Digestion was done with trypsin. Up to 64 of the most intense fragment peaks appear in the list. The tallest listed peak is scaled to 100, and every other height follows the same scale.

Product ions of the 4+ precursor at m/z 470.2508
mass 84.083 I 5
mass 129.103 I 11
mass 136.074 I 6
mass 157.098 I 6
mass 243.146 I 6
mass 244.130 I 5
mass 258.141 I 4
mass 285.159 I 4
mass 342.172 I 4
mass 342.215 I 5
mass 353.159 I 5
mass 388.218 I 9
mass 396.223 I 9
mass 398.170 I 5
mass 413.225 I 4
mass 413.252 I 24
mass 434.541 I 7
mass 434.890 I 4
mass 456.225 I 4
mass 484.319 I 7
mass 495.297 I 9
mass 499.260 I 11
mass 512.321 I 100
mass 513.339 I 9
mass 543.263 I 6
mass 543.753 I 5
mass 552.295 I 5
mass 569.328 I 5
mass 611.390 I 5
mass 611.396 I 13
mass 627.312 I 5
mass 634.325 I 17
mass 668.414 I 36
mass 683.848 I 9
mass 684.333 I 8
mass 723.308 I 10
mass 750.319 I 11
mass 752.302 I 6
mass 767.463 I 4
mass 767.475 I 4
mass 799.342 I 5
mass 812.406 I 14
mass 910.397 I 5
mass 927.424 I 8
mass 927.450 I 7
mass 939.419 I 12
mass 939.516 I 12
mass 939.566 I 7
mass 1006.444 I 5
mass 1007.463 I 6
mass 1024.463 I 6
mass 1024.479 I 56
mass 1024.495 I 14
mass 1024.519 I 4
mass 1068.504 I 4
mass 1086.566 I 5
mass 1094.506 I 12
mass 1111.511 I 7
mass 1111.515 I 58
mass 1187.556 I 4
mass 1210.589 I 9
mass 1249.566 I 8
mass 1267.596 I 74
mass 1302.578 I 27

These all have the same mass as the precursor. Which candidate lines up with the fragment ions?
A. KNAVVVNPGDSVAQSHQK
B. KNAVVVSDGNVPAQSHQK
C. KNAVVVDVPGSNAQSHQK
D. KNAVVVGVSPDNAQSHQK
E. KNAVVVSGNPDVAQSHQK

The peptide is KNAVVVGVSPDNAQSHQK (D).

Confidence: confident, 99%
Peak annotations:
b(5): 512.321
y(12): 1267.596
y(9): 1024.479
b(7): 668.414
b(4): 413.252
y(7): 812.406
y(10)-NH3: 1094.506
y(1)-H2O: 129.103
y(4): 499.260
b(4)-NH3: 396.223
b(5)-NH3: 495.297
y(11): 1210.589
y(13) 2+: 683.848
y(8): 927.424
y(10): 1111.511
internal VG: 157.098
b(2): 243.146
y(9)-NH3: 1007.463
y(5): 627.312
internal QSH: 353.159
internal GVS: 244.130
b(6): 611.390
internal PDNA: 398.170
y(8)-NH3: 910.397
y(13) 3+: 456.225
y(2)-NH3: 258.141
b(8): 767.475